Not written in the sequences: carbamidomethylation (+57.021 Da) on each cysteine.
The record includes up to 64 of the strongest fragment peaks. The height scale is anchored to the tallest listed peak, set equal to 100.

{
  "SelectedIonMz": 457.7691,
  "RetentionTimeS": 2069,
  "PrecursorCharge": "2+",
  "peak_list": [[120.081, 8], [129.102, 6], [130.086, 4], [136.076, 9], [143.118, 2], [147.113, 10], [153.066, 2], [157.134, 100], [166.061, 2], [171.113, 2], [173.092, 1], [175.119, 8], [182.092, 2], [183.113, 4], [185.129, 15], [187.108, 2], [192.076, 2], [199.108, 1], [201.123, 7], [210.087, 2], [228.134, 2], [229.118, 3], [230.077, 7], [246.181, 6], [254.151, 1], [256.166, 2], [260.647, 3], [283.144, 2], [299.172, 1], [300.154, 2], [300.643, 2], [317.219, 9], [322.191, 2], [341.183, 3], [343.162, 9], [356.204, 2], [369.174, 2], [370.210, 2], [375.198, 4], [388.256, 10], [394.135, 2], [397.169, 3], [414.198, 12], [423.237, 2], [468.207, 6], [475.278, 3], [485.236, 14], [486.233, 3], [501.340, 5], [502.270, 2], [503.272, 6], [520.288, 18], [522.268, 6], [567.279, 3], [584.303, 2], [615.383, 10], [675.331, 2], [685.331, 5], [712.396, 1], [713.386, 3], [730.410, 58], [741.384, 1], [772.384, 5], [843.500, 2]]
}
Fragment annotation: [(147.113, "y1"), (246.181, "y2"), (317.219, "y3"), (388.256, "y4"), (501.340, "y5"), (615.383, "y6"), (730.410, "y7"), (843.500, "y8"), (185.129, "b2"), (300.154, "b3"), (414.198, "b4"), (129.102, "y1-H2O"), (130.086, "y1-NH3"), (712.396, "y7-H2O"), (713.386, "y7-NH3"), (397.169, "b4-NH3"), (157.134, "a2"), (143.118, "internal AV-CO"), (171.113, "internal AV"), (201.123, "internal ID-CO"), (228.134, "internal NL"), (229.118, "internal ID"), (230.077, "internal DN"), (256.166, "internal LAA"), (299.172, "internal NLA"), (343.162, "internal IDN"), (370.210, "internal NLAA")]
Possible sequences:
  AIDNLAAVK, probability 99%
Chemical formula: C40H71N11O13; Precursor error: +0.4 ppm; Backbone bonds with an ion: 8 of 8; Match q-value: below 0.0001; Protein match: Vitellogenin domain-containing protein (pum2, A0A8C4GTF6); Order not fixed by the main ion series: none
Likely interfering peptide: RAQFVPEEEIR, charge 3, m/z 458.58; its peaks: y1 175.119, b3 356.204, b4 503.272, y5 675.331, y6 772.384

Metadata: The analysed material came from Dicentrarchus labrax. Sample conditions: material: blood serum. The enzyme used for digestion was trypsin. Instrument of acquisition: Orbitrap Exploris 480.